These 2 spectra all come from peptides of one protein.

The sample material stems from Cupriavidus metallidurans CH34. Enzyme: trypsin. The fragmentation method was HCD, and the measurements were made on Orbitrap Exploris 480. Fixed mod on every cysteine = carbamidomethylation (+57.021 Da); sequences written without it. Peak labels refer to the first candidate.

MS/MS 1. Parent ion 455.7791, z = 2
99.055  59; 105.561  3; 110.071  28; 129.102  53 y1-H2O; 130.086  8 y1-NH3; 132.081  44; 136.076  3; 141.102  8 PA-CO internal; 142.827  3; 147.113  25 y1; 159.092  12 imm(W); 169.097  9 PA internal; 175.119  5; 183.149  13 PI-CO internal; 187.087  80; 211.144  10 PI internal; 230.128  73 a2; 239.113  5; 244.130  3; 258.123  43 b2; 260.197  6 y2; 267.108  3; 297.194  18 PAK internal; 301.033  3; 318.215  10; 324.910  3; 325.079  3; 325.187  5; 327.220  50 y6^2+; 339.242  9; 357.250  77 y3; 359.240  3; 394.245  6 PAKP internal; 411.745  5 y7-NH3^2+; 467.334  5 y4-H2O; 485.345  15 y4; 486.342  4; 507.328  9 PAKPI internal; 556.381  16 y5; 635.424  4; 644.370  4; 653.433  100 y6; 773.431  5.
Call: AWPAKPIK (confidence 99%)

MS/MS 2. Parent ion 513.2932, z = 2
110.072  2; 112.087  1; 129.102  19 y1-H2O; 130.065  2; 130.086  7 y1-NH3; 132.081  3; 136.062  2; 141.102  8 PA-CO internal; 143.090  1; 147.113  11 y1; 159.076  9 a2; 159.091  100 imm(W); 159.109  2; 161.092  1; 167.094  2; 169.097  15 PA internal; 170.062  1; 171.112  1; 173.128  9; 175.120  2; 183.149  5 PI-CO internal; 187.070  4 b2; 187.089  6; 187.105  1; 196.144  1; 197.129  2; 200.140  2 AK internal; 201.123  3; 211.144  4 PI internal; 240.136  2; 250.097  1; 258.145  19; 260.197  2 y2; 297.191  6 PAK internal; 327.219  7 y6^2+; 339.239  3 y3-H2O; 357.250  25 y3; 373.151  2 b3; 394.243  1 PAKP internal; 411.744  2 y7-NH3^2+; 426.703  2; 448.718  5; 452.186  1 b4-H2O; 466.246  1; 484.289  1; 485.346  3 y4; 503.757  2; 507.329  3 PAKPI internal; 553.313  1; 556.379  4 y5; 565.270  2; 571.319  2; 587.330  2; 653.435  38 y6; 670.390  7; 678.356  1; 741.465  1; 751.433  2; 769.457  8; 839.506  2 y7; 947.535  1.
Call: DAWPAKPIK (confidence 99%)

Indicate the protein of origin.
Extra-cytoplasmic Solute Receptor (bug, Q1LGY3).

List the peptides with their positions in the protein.
DAWPAKPIK (48-56), AWPAKPIK (49-56).

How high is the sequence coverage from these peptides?
Of 345 residues, they cover 9 (3%).